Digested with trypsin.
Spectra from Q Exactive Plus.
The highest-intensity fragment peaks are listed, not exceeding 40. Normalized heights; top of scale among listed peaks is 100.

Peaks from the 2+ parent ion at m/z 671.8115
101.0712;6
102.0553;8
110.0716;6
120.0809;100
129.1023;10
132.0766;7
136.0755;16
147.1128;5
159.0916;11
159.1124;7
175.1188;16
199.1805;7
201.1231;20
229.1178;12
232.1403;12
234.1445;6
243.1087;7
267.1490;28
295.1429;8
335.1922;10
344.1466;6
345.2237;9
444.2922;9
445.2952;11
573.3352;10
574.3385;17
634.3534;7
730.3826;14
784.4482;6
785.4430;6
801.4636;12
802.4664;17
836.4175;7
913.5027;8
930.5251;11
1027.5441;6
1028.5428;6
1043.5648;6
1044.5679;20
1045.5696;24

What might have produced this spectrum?
VEDYSDWITSK
ID confidence: very strong
Also possible: none

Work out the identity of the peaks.
102.0553,imm. E
129.1023,y1-H2O
136.0755,imm. Y
147.1128,y1
159.0916,imm. W
201.1231,a2
229.1178,b2
234.1445,y2
335.1922,y3
344.1466,b3
634.3534,y5
836.4175,y7

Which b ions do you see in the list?
b2 and b3.